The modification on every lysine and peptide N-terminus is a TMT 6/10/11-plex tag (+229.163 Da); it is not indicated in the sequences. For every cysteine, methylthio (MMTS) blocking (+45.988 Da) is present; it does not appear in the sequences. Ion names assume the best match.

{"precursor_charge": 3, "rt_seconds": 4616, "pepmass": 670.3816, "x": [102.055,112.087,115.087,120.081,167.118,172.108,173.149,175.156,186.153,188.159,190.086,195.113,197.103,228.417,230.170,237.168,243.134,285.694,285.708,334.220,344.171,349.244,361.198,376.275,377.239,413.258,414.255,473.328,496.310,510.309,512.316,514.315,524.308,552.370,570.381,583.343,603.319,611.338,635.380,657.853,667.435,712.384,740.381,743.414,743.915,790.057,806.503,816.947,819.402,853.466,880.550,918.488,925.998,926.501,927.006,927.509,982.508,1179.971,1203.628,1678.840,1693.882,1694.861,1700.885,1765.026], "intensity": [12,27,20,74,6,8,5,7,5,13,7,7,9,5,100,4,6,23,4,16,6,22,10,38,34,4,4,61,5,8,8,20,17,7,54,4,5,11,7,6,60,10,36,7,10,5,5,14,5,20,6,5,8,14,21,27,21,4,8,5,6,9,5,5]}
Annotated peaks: {"376.275": "y1", "473.328": "y2", "237.168": "y2^2", "570.381": "y3", "285.694": "y3^2", "667.435": "y4", "334.220": "y4^2", "880.550": "y6", "514.315": "y7^2", "635.380": "y9^2", "743.414": "y11^2", "816.947": "y12^2", "377.239": "b1", "524.308": "b2", "611.338": "b3", "740.381": "b4", "853.466": "b5", "982.508": "b6", "552.370": "y3-18", "806.503": "y5-17", "349.244": "a1", "496.310": "a2", "583.343": "a3", "712.384": "a4", "167.118": "int. PP-28", "195.113": "int. PP", "243.134": "int. EL", "361.198": "int. FGR", "102.055": "immonium E", "112.087": "immonium R-17", "120.081": "immonium F", "230.170": "cleaved tag", "743.915": "y11^2 isotope"}
Possible peptides:
1. FFSELEFGRPPPK (0.99)
Precursor error: +2.1 ppm; Explained intensity: 75%; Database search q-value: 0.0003; Protein's organism: Oryctolagus cuniculus; Measured neutral mass: 2008.123 Da

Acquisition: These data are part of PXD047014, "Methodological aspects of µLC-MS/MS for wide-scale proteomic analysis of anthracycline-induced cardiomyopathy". Sample organism: Oryctolagus cuniculus. For digestion, trypsin was used. MS2 spectra: HCD, acquired on Q Exactive.